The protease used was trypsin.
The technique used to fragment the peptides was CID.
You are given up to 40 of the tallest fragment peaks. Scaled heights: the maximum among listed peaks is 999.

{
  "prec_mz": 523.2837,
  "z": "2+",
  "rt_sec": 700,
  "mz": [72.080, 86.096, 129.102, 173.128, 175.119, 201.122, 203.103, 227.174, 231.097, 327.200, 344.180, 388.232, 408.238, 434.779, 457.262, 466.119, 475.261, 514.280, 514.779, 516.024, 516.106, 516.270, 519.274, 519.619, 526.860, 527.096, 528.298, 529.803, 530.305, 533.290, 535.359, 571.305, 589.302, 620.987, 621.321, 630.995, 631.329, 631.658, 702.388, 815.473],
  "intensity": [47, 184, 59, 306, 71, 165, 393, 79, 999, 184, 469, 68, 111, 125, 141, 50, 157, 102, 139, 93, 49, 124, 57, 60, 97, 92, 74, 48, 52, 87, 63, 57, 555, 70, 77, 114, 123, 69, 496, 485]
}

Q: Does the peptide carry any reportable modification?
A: Negative.

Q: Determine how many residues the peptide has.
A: 9 residues in total.

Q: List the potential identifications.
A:
  TELLNSNVR (confidence 99%)

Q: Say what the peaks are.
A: 72.08 is imm. V | 86.10 is imm. L/I | 175.12 is y1 | 203.10 is a2 | 227.17 is internal LL | 231.10 is b2 | 344.18 is b3 | 388.23 is y3 | 408.24 is y7 2+ | 457.26 is b4 | 475.26 is y4 | 514.28 is precursor-H2O 2+ | 571.31 is b5 | 589.30 is y5 | 702.39 is y6 | 815.47 is y7

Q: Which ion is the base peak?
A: The signal at m/z 231.097 corresponds to b2, namely the first 2 residues (TE), charge 1+.

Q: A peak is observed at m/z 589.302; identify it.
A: m/z 589.302 is due to y5, that is, the last 5 residues (NSNVR), charge 1+.